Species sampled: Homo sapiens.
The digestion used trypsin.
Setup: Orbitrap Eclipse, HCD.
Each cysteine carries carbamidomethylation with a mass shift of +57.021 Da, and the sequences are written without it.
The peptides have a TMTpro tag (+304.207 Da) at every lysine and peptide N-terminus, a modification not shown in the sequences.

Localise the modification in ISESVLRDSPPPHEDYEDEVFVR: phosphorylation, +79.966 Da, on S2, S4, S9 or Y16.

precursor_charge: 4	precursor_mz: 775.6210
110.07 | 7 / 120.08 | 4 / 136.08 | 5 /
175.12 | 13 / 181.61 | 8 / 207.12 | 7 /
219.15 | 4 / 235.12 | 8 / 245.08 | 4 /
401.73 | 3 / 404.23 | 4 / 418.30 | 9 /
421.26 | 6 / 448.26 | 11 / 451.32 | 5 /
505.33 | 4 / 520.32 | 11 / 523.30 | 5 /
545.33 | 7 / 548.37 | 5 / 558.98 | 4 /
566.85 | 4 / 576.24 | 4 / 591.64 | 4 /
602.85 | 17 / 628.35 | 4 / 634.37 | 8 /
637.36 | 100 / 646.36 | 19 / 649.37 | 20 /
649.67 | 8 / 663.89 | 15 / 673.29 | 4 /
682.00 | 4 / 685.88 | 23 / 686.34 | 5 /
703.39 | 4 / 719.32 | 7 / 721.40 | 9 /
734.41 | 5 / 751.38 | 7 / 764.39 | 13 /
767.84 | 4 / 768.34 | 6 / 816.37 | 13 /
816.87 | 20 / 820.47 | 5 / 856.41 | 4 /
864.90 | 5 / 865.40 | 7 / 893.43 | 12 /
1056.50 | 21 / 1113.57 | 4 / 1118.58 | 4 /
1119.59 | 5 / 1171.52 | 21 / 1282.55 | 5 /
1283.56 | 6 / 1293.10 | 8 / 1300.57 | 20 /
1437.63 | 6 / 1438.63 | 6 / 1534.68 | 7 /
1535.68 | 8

ISESVLRDS(ph)PPPHEDYEDEVFVR, modified at S9. The ion evidence from b7^2 at 545.33, b8^2 at 602.85 and b4 at 721.40 matches a modified S9 and not a modification on S4. S9, not S2, is consistent with b8^2 at 602.85, b3 at 634.37 and b4 at 721.40. Take y8 at 1056.50, y9 at 1171.52 and y10 at 1300.57: this evidence fits S9 and not Y16.

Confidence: 99%
Identified fragments:
- immonium H, 110.07
- immonium F, 120.08
- immonium Y, 136.08
- y1, 175.12
- internal PH-CO, 207.12
- internal PH, 235.12
- internal ED, 245.08
- y3-NH3, 404.23
- b1, 418.30
- y3, 421.26
- b2, 505.33
- y4, 520.32
- b7^2, 545.33
- internal PPHED, 576.24
- b8^2, 602.85
- b3, 634.37
- b9-H3PO4^2, 637.36
- y5, 649.37
- internal PPPHED, 673.29
- b15^3, 682.00
- b10-H3PO4^2, 685.88
- b9^2, 686.34
- b4-H2O, 703.39
- y11^2, 719.32
- b4, 721.40
- b11-H3PO4^2, 734.41
- y6, 764.39
- y12^2, 767.84
- y12^2 isotope, 768.34
- y13^2, 816.37
- y13^2 isotope, 816.87
- b5, 820.47
- y14^2, 864.90
- y14^2 isotope, 865.40
- y7, 893.43
- y8, 1056.50
- y9, 1171.52
- y10-H2O, 1282.55
- y10-H2O isotope, 1283.56
- y10, 1300.57
- y11, 1437.63
- y11 isotope, 1438.63
- y12, 1534.68
- y12 isotope, 1535.68